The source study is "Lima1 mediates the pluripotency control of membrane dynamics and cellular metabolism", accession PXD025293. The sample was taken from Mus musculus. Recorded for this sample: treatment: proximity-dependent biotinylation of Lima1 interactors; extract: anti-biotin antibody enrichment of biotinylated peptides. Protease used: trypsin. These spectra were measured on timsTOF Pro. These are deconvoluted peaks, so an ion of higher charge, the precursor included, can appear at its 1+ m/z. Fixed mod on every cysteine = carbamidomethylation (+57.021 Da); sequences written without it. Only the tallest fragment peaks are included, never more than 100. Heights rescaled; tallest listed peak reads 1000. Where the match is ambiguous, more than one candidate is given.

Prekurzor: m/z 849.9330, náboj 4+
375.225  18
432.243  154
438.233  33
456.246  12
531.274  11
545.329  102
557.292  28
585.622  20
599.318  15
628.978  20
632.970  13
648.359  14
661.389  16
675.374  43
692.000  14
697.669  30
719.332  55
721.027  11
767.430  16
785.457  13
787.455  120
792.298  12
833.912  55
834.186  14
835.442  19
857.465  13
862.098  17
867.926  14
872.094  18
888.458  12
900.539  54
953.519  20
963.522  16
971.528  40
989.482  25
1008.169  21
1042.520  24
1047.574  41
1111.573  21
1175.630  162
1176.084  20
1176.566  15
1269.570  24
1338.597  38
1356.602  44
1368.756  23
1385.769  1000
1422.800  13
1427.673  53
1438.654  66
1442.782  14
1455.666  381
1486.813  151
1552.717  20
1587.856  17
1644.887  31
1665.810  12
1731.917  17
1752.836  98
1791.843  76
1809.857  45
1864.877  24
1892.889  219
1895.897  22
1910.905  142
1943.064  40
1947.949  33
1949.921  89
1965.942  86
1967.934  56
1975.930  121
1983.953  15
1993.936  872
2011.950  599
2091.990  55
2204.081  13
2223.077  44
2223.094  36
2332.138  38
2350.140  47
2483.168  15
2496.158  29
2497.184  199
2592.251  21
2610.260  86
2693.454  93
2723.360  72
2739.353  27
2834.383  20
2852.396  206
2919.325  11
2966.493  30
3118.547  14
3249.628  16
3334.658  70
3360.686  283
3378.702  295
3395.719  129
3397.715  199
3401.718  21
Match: LIHQSYHGAM[+15.9949]DSVPLSGTTPLQM[+15.9949]LLEIGLDK, probability 99%
Bond coverage: 17 of 30
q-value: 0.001
Species: Mus musculus
Neutral mass: 3395.703 Da
Identified fragments: y3 = 375.225, y4 = 432.243, internal PLSGT = 456.246, y5 = 545.329, internal PLSGTT = 557.292, internal PLQM[+15.9949]L = 599.318, b13-H2O^2 = 719.332, y7 = 787.455, y16-H2O^2 = 857.465, y8 = 900.539, y18^2 = 971.528, b28^3 = 1008.169, y9 = 1047.574, y10 = 1175.630, b11 = 1269.570, b12-H2O = 1338.597, b12 = 1356.602, y12 = 1385.769, a13 = 1427.673, b13 = 1455.666, y13 = 1486.813, b14 = 1552.717, y14 = 1587.856, y15 = 1644.887, b15 = 1665.810, y16 = 1731.917, b16 = 1752.836, b17-H2O = 1791.843, b17 = 1809.857, b18-H2O = 1892.889, b18 = 1910.905, b19-CH4SO = 1947.949, a19 = 1983.953, b19-H2O = 1993.936, b19 = 2011.950, b20-NH3 = 2091.990, b21-H2O = 2204.081, b22-H2O = 2332.138, b22 = 2350.140, b23 = 2497.184, b24-H2O = 2592.251, b24 = 2610.260, b25 = 2723.360, b26-H2O = 2834.383, b26 = 2852.396, b29-NH3 = 3118.547